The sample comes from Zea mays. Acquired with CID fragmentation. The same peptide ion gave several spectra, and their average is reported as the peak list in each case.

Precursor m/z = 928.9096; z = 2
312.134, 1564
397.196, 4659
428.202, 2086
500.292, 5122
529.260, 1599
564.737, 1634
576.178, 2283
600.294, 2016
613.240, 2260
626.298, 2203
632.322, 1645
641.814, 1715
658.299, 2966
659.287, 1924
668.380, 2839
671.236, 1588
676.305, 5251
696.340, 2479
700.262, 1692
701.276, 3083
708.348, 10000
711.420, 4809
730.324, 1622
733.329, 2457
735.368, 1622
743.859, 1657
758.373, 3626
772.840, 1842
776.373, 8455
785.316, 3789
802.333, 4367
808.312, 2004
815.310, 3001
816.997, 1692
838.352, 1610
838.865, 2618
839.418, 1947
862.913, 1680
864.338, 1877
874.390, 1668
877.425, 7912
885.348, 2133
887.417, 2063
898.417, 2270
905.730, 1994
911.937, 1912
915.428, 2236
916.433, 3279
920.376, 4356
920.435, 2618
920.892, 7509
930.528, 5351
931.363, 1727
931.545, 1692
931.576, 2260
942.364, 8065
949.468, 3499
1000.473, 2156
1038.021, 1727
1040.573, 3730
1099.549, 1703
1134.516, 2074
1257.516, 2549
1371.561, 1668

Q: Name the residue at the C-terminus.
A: Tyrosine, written Y.

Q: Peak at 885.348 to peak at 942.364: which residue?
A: That is a gap of 57.016, so it matches glycine (G) (residue mass 57.021).

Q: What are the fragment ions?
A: 613.240: y4, 700.262: y5, 885.348: y7, 942.364: y8, 1257.516: y11, 1371.561: y12, 600.294: b6, 802.333: b8, 915.428: b9, 772.840: b15++, 838.352: b16++, 785.316: b8-NH3, 898.417: b9-NH3, 920.376: prec-NH3++, 838.865: b16++ isotope, 920.892: prec-NH3++ isotope

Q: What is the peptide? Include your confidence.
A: ILDGSNSDIGANSYHMY
Reliability: 99%